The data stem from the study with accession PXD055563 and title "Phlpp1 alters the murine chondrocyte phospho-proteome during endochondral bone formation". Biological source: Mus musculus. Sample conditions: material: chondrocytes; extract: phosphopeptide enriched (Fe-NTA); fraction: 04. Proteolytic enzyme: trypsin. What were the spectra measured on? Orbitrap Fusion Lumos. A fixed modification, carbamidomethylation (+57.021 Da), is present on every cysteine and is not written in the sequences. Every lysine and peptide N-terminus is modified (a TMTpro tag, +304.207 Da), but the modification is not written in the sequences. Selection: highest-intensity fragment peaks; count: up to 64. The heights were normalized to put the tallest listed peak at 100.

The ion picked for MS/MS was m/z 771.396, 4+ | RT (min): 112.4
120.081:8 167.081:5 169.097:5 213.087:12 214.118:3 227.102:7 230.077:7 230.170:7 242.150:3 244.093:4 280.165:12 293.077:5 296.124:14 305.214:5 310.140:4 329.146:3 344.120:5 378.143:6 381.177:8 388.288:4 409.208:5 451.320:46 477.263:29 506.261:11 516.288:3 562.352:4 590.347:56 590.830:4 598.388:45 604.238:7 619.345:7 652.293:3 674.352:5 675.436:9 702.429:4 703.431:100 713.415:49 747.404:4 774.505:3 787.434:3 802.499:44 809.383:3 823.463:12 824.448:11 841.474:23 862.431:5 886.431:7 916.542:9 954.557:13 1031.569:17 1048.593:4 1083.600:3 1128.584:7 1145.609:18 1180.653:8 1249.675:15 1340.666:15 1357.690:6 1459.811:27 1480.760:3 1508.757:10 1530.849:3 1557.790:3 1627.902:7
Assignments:
- 451.32: y(1) +K
- 598.39: y(2) +F
- 713.42: y(3) +D
- 841.47: y(4) +Q
- 954.56: y(5) +L
- 1083.60: y(6) +E
- 1180.65: y(7) +P
- 590.83: y(7) 2+
- 1557.79: y(10) +PLS(+79.97)
- 477.26: b(2) +GD
- 590.35: b(3) +L
- 703.43: b(4) +L
- 802.50: b(5) +V
- 916.54: b(6) +N
- 1031.57: b(7) +D
- 1145.61: b(8) +N
- 1357.69: b(10) +PD
- 823.46: y(4)-H2O
- 824.45: y(4)-NH3
- 1249.68: y(8)-H3PO4
- 1459.81: y(10)-H3PO4
- 1530.85: y(11)-H3PO4
- 1627.90: y(12)-H3PO4
- 1128.58: b(8)-NH3
- 1340.67: b(10)-NH3
- 1508.76: b(12)-NH3
- 562.35: a(3)
- 675.44: a(4)
- 774.51: a(5)
- 169.10: int(PA)
- 213.09: int(PD)
- 214.12: int(VN)
- 227.10: int(PE)
- 230.08: int(ND)
- 242.15: int(LQ)
- 244.09: int(QD)
- 310.14: int(PDP)
- 329.15: int(VND)
- 344.12: int(NDN)
- 378.14: int(PLS(+79.97))
- 381.18: int(PDPA)
- 604.24: int(PLS(+79.97)PE)
- 120.08: immonium F
- 305.21: intact tag
Peptide matches:
1) GDLLVNDNPDPAPLS(+79.97)PELQDFK (confidence 0.99)
Calculated mass: 3081.5557 Da; Explained intensity: 86%; Residues whose order the peaks leave open: G1-D2, P9-D10, P11-A12, P13-S15